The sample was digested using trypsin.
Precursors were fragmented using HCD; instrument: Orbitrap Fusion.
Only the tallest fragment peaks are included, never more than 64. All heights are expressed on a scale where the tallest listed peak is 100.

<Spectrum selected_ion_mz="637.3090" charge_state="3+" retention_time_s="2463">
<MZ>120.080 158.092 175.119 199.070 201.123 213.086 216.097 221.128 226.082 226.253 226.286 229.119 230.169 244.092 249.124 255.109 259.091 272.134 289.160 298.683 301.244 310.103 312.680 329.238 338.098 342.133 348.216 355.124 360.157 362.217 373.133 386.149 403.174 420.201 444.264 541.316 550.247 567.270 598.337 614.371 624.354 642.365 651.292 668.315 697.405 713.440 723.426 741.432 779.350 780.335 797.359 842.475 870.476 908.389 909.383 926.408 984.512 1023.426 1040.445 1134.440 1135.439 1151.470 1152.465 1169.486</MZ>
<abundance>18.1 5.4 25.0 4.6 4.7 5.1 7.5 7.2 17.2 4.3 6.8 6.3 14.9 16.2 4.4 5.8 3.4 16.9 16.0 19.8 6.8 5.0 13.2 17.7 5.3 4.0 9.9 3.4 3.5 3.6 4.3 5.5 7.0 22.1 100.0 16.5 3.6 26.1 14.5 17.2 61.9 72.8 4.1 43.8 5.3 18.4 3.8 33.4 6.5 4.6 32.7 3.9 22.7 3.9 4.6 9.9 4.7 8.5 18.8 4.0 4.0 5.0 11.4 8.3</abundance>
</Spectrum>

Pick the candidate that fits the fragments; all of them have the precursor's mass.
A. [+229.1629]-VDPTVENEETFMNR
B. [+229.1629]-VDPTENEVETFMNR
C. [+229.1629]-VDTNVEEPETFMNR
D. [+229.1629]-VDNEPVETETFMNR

A

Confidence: 0.99
Assigned peaks: 120.080 imm. F, 158.092 y1-NH3, 175.119 y1, 201.123 internal-TV, 213.086 internal-DP, 216.097 internal-EN-CO, 221.128 internal-TF-CO, 226.082 internal-EN-H2O, 229.119 internal-VE, 230.169 intact tag, 244.092 internal-EN, 249.124 internal-TF, 259.091 internal-EE, 272.134 y2-NH3, 289.160 y2, 301.244 a1, 329.238 b1, 355.124 internal-ENE-H2O, 373.133 internal-ENE, 403.174 y3-NH3, 420.201 y3, 444.264 b2, 541.316 b3, 550.247 y4-NH3, 567.270 y4, 614.371 a4, 624.354 b4-H2O, 642.365 b4, 651.292 y5-NH3, 668.315 y5, 713.440 a5, 723.426 b5-H2O, 741.432 b5, 779.350 y6-H2O, 780.335 y6-NH3, 797.359 y6, 842.475 a6, 870.476 b6, 908.389 y7-H2O, 909.383 y7-NH3, 926.408 y7, 984.512 b7, 1023.426 y8-NH3, 1040.445 y8, 1151.470 y9-H2O, 1152.465 y9-NH3, 1169.486 y9